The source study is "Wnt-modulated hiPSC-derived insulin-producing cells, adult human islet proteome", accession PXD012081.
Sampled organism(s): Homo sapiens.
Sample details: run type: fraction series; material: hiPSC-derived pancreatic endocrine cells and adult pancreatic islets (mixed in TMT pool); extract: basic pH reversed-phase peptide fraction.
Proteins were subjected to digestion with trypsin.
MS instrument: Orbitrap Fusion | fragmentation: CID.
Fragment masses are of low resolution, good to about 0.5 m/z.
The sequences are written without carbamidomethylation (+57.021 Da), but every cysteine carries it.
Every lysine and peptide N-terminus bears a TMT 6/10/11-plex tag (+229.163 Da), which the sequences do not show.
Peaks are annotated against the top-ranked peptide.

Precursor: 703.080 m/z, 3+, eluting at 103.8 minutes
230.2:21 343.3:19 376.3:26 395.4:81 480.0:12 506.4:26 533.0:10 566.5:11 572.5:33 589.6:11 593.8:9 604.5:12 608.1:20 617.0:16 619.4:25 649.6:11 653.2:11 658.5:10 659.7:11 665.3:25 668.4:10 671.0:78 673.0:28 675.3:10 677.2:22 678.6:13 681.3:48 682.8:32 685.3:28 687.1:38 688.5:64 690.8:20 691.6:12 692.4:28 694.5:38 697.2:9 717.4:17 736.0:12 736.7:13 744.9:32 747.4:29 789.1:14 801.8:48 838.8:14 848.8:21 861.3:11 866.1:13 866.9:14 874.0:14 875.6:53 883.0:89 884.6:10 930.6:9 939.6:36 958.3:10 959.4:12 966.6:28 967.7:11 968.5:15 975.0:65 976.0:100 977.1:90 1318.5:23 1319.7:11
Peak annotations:
| m/z | ion |
|---|---|
| 376.3 | y(1) |
| 589.6 | y(3) |
| 688.5 | y(4) |
| 395.4 | y(5)++ |
| 566.5 | y(8)++ |
| 617.0 | y(9)++ |
| 681.3 | y(10)++ |
| 744.9 | y(11)++ |
| 801.8 | y(12)++ |
| 883.0 | y(13)++ |
| 343.3 | b(1) |
| 506.4 | b(2) |
| 619.4 | b(3) |
| 747.4 | b(4) |
| 875.6 | b(5) |
| 866.9 | b(13)++ |
| 608.1 | y(9)-H2O++ |
| 736.0 | y(11)-H2O++ |
| 697.2 | parent-H2O+++ |
Putative IDs:
- LYLQQTLNDTVGRK - 99%
Modifications: only the fixed ones | Elemental formula: C88[13C]8H161N23[15N]2O27 | Calculated monoisotopic mass: 2106.2203 Da | Share of listed intensity explained: 37% | Backbone bonds with an ion: 10 of 13 | Protein: Hypoxia-inducible factor 1-alpha inhibitor (HIF1AN, Q9NWT6) | Location: 144-157 | Organism: Homo sapiens